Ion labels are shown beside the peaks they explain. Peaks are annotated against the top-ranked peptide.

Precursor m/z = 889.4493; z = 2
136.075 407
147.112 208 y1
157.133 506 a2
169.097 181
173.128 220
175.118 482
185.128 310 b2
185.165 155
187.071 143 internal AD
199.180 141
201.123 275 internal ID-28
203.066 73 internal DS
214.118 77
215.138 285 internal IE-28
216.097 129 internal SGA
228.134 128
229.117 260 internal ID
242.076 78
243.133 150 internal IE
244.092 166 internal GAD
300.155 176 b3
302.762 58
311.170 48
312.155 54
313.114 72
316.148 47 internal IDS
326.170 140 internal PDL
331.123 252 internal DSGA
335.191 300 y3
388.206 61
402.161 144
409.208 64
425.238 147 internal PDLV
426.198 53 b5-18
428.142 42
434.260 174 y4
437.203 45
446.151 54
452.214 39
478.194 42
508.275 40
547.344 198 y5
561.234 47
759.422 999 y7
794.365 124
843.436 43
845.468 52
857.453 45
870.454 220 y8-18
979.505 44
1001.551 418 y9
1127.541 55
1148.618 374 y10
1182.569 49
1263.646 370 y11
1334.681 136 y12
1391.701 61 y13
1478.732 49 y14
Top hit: AIDSGADFIEPDLVSTK - near certain
Modified residues: none
Chemical formula: C78H124N18O29
Mass error: +3.3 ppm
Backbone bonds with an ion: 12 of 16
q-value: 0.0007
Precursor neutral mass: 1776.884 Da

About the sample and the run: Digestion was done with trypsin. Instrument used: Q Exactive.